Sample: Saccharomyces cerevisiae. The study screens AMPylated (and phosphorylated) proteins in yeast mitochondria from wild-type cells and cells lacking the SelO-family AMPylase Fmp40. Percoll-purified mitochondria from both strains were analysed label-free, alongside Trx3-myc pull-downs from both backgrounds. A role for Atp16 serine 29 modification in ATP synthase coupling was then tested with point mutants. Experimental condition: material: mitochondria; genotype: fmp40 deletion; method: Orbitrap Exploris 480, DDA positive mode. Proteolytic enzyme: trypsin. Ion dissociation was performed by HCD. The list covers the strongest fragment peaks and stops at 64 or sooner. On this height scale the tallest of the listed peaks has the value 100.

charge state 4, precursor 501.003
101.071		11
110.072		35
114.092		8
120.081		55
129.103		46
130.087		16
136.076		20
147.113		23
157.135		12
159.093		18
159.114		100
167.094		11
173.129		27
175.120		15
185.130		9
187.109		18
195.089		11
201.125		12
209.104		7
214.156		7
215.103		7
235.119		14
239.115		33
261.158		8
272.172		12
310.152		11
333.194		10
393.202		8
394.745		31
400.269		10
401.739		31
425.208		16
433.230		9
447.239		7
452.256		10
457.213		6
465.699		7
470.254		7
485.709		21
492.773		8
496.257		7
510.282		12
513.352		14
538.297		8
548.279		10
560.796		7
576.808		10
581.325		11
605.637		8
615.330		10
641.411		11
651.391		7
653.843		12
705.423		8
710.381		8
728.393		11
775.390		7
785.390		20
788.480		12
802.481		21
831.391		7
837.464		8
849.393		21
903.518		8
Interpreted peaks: y(1) (147.113); y(2) (333.194); y(3) (447.239); y(4) (548.279); y(7) (849.393); y(15)^3 (605.637); b(2) (187.109); b(4) (425.208); b(5) (496.257); b(10)^2 (576.808); b(12)^2 (653.843); y(1)-H2O (129.103); y(1)-NH3 (130.087); y(7)-H2O (831.391); a(2) (159.114); int(THA) (310.152); int(FKPH) (510.282); Imm-H (110.072); Imm-F (120.081); Imm-W (159.093)
First choice: SVTHAFKPHFPGM(ox)TNWK
ID confidence: 99%
Mods: oxidation on M13; Formula: C93H133N25O23S; Monoisotopic mass: 1999.9727 Da; Share of listed intensity explained: 45%; Bond coverage: 9 of 16; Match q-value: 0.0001; Protein match: Protein FMP25, mitochondrial (FMP25, Q08023); Position in protein: 420-436; Species: Saccharomyces cerevisiae; Observed mass: 1999.983 Da; Order not shown by the fragments: S1-V2, T3-H4, F6-F10, P11-G12